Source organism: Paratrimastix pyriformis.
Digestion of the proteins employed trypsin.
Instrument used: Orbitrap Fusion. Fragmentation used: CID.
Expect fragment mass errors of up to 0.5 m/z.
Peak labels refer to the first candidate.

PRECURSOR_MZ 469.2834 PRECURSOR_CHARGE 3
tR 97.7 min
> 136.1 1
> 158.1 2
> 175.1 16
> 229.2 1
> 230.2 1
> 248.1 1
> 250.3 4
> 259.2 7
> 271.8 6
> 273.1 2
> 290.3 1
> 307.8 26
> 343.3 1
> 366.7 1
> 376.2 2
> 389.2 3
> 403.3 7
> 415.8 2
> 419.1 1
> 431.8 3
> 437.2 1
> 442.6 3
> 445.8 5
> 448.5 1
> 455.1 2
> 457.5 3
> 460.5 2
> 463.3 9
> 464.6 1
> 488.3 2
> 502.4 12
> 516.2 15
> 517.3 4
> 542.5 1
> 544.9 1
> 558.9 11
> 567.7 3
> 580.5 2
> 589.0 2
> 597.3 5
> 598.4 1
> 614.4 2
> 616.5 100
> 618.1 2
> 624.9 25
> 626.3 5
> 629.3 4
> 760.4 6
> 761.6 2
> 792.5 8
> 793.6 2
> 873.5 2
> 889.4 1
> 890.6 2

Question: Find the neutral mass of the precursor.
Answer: 1404.828 Da, obtained as 3 × (m/z − 1.00728).

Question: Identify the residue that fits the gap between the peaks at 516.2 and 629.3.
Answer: The gap equals 113.1 and corresponds to leucine or isoleucine (L/I), which has a residue mass of 113.1.

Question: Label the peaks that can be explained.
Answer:
y1: 175.1
y3: 403.3
y4: 516.2
y5: 629.3
y6: 792.5
b3(2+): 307.8
b4(2+): 389.2
b6(2+): 502.4
b7(2+): 558.9
b8(2+): 616.5
b3-17: 597.3
b4-17: 760.4
b5-17: 873.5
parent-18(3+): 463.3
y4 M+1: 517.3
b3-17 M+1: 598.4
b4-17 M+1: 761.6
y6 M+1: 793.6

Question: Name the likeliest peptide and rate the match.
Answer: [+229.1629]-IRDYLLLDR [firm]

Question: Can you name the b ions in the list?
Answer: b3, b4, b6, b7 and b8.

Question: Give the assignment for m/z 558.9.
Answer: The signal at m/z 558.9 is annotated b7(2+): the first 7 residues (IRDYLLL), charge 2+.